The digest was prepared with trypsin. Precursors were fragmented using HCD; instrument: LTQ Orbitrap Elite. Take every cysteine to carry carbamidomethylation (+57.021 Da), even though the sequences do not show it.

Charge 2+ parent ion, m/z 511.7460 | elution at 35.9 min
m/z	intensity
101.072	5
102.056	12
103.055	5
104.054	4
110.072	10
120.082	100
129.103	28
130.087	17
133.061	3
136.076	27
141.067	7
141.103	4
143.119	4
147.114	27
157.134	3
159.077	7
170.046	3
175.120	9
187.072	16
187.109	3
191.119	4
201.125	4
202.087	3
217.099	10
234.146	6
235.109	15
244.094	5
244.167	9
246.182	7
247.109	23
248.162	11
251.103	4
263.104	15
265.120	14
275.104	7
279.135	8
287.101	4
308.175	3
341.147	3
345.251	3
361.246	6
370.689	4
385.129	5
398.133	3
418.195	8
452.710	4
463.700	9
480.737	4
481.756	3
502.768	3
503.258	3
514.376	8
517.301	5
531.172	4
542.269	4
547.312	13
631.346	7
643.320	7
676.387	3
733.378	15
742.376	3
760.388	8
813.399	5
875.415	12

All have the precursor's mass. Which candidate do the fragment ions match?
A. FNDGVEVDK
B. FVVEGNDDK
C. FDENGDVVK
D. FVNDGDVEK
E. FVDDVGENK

FDENGDVVK, choice C.

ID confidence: 99%
Matched peaks:
147.114 → y1
246.182 → y2
345.251 → y3
517.301 → y5
631.346 → y6
760.388 → y7
875.415 → y8
263.104 → b2
129.103 → y1-H2O
130.087 → y1-NH3
742.376 → y7-H2O
235.109 → a2
287.101 → int(NGD)
102.056 → immonium E
120.082 → immonium F